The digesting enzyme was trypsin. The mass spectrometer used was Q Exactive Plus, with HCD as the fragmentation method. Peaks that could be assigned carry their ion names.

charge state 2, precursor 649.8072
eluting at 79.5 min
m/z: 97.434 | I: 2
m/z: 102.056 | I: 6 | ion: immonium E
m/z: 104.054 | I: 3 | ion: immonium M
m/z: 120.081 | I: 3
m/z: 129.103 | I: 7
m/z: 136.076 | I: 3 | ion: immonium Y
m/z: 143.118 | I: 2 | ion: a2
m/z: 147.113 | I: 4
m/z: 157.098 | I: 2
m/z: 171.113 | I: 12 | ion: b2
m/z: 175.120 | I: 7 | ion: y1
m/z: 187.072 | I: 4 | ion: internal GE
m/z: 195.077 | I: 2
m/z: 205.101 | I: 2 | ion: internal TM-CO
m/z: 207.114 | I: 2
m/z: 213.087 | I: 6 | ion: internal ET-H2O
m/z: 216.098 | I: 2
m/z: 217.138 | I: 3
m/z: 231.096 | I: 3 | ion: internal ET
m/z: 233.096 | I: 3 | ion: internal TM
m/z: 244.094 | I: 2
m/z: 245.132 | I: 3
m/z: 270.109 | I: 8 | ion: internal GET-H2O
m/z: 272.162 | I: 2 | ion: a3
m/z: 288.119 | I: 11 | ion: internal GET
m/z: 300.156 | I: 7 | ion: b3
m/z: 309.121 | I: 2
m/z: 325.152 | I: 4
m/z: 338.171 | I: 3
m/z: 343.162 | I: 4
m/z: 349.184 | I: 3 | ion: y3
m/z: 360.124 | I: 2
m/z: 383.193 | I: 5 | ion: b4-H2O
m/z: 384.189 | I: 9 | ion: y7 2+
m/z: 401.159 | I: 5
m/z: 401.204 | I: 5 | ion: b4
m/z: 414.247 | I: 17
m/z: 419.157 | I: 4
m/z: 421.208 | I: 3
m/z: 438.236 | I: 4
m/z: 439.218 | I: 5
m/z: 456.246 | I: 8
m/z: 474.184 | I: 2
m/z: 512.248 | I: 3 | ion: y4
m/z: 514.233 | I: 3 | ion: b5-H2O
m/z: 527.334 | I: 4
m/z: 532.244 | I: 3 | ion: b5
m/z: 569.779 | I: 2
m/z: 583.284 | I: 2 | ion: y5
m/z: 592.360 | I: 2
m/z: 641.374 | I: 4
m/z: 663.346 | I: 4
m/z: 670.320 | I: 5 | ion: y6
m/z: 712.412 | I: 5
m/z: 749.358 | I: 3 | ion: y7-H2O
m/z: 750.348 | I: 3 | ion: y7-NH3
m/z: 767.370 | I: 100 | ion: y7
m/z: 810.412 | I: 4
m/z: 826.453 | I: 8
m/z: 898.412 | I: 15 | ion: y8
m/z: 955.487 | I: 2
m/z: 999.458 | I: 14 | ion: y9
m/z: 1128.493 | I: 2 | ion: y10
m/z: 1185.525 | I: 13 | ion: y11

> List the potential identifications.
IGETMPSAYSSR (very high)

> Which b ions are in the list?
b2, b3, b4 and b5.